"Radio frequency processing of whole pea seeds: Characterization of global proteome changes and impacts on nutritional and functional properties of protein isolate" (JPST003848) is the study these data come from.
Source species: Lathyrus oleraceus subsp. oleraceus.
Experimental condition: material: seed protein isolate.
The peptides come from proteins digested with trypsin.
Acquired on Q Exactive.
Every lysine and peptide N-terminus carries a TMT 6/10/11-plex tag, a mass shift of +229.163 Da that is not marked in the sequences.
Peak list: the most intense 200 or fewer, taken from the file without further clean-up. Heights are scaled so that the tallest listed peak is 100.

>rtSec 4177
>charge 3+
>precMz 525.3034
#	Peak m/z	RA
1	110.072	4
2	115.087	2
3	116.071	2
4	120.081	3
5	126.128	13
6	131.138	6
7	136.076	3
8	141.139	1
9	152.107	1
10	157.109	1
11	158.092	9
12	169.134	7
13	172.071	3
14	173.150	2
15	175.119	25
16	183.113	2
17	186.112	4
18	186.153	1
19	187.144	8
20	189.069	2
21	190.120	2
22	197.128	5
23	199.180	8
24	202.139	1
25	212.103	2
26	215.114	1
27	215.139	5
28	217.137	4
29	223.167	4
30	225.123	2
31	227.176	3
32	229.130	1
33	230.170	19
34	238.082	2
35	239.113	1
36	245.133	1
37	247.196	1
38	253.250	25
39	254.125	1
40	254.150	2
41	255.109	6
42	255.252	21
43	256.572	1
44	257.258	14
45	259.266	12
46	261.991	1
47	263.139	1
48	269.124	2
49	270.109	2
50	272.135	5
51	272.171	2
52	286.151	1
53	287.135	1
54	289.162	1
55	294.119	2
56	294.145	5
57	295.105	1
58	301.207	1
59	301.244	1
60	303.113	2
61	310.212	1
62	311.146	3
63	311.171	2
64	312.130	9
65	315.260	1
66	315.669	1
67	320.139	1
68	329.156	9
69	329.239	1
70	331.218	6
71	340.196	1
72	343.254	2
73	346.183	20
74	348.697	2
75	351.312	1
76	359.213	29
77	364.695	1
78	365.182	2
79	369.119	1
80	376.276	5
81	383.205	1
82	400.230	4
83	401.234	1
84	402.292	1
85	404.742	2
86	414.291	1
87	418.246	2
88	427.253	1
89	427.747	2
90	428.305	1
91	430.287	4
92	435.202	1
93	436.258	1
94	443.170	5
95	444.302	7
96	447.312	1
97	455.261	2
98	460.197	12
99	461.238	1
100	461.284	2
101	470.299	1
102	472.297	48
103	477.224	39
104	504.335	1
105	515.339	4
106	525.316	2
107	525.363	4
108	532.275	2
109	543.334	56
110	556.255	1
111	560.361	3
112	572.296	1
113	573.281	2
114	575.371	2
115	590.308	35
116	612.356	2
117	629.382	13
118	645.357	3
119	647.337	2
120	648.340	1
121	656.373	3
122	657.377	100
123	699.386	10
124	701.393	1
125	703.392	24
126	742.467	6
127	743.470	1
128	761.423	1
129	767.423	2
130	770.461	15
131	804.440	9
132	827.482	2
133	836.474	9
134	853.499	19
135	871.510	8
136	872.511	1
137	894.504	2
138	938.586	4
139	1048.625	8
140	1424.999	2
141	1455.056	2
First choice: ELANLTLIMGNR
Estimated probability: 99%
Mass error: +1.5 ppm
Bonds covered: 11 of 11
Precursor neutral mass: 1572.888 Da
Order not shown by the fragments: none
Ions assigned: 126.128 (reporter ion) | 131.138 (reporter ion) | 157.109 (y1-H2O) | 158.092 (y1-NH3) | 172.071 (internal-GN) | 175.119 (y1) | 187.144 (internal-LT-CO) | 189.069 (internal-MG) | 197.128 (internal-LT-H2O) | 199.180 (internal-LI-CO) | 215.139 (internal-LT) | 217.137 (internal-IM-CO) | 227.176 (internal-LI) | 230.170 (intact tag) | 239.113 (y4(2+)) | 245.133 (internal-IM) | 272.135 (y2-NH3) | 289.162 (y2) | 303.113 (internal-MGN) | 329.156 (y3-NH3) | 331.218 (a1) | 346.183 (y3) | 359.213 (b1) | 444.302 (a2) | 460.197 (y4-NH3) | 472.297 (b2) | 477.224 (y4) | 515.339 (a3) | 543.334 (b3) | 573.281 (y5-NH3) | 590.308 (y5) | 629.382 (a4) | 657.377 (b4) | 703.392 (y6) | 742.467 (a5) | 743.470 (a5 M+1) | 770.461 (b5) | 804.440 (y7) | 853.499 (b6-H2O) | 871.510 (b6) | 872.511 (b6 M+1)